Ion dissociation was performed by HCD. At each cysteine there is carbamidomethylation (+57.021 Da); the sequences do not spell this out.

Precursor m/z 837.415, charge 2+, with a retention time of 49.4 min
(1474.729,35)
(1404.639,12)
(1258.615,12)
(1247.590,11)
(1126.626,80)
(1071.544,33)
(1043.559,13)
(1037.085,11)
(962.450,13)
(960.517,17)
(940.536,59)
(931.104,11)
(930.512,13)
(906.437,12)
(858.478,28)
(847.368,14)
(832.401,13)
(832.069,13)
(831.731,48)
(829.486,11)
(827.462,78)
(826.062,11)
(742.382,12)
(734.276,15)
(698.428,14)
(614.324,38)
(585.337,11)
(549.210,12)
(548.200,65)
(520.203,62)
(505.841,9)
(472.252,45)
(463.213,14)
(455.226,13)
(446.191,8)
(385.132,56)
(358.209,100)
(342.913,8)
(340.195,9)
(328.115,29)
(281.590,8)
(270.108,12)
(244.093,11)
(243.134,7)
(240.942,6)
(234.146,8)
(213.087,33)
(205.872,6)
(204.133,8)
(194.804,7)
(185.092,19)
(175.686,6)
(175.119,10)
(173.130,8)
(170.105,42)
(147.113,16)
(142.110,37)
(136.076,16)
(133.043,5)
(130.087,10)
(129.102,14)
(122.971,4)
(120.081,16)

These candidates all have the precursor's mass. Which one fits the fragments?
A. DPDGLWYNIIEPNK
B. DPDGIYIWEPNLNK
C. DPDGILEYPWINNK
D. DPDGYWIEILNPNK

Best fit: D
Count of matched b and y ions: 7 for A, 5 for B, 4 for C and 14 for D.

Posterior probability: 99%
Explained peaks:
129.102,y1-H2O
130.087,y1-NH3
136.076,imm Y
147.113,y1
185.092,a2
213.087,b2
243.134,internal-IE
270.108,internal-PDG
328.115,b3
358.209,y3
385.132,b4
455.226,y4-NH3
472.252,y4
520.203,a5
548.200,b5
585.337,y5
698.428,y6
734.276,b6
827.462,y7
847.368,b7
940.536,y8
1126.626,y9